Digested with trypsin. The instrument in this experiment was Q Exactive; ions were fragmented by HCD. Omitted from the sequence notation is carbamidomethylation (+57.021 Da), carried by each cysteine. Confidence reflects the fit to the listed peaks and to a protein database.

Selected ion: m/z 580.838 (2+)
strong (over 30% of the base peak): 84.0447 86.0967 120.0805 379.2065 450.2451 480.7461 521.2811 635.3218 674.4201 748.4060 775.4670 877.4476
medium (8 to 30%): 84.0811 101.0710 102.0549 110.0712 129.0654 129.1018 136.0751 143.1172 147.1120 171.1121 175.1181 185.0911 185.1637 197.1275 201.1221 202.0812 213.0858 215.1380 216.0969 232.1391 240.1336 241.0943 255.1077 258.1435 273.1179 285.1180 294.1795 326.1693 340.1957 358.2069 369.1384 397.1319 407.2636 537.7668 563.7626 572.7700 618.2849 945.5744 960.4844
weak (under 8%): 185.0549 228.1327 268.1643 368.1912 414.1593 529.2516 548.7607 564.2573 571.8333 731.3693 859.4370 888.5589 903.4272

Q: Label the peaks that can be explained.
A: {"y1": 147.11, "y2": 294.18, "y3": 407.26, "y6": 674.42, "y7": 775.47, "y8": 888.56, "y9": 945.57, "b2": 129.07, "b3": 216.10, "b4": 273.12, "y1-18": 129.10, "b4-18": 255.11, "b5-18": 368.19, "a2": 101.07, "prec-18^2": 571.83, "int(GSG)": 202.08, "int(SGI-18)": 240.13, "int(SGI)": 258.14, "int(PGL)": 268.16, "immonium K-17": 84.08, "immonium L/I": 86.10, "immonium F": 120.08}

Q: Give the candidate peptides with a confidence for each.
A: AGSGITPGLLFK, confident

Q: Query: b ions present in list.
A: b2, b3 and b4.